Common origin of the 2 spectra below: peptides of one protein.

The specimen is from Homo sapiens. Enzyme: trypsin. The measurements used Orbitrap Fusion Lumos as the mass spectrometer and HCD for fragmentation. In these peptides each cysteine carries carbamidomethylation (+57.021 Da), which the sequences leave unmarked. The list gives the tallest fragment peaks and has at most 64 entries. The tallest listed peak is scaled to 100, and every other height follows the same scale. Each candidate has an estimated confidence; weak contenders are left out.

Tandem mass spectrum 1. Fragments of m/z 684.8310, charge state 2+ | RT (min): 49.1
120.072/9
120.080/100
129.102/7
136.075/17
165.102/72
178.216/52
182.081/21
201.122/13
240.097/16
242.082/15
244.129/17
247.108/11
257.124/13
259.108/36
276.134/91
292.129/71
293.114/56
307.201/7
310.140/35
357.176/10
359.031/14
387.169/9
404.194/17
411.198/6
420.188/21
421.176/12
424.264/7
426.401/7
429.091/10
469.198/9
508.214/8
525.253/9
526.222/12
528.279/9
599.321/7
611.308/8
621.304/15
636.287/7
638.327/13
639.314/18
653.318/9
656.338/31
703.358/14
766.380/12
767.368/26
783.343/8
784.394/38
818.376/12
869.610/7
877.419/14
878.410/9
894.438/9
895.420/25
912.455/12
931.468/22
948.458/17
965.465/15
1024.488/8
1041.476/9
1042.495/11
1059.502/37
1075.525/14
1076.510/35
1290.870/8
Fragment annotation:
mz,ion
182.081,y1 +Y
310.140,y2 +Q
965.465,y7
611.308,y9 2+ +QQ
276.134,b2 +FQ
404.194,b3 +Q
703.358,b5 +GK(+114.04)
818.376,b6 +D
931.468,b7 +L
1059.502,b8 +Q
292.129,y2-H2O
293.114,y2-NH3
420.188,y3-H2O
421.176,y3-NH3
948.458,y7-NH3
1075.525,y8-H2O
1076.510,y8-NH3
259.108,b2-NH3
387.169,b3-NH3
1042.495,b8-NH3
257.124,internal-QQ
357.176,internal-DLQ
528.279,internal-GK(+114.04)DL
120.080,imm F
136.075,imm Y
Interpretation: FQQGK(+114.04)DLQQY
Posterior probability: 0.99

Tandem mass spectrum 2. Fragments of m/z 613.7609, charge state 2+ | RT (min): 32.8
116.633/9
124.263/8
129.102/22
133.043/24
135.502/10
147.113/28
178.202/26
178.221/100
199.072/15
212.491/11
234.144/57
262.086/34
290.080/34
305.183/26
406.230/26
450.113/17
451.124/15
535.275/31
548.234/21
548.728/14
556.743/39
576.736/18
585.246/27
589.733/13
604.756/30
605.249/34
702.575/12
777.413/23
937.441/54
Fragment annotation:
mz,ion
147.113,y1 +K
234.144,y2 +S
305.183,y3 +A
406.230,y4 +T
535.275,y5 +E
777.413,y6 +K(+114.04)
937.441,y7 +C
290.080,b2 +CE
450.113,b3 +C
129.102,y1-H2O
133.043,a1
262.086,a2
604.756,p-H2O 2+
605.249,p-NH3 2+
Interpretation: CECK(+114.04)ETASK
Posterior probability: 0.99

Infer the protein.
E3 ubiquitin-protein ligase RNF213 (RNF213, Q63HN8).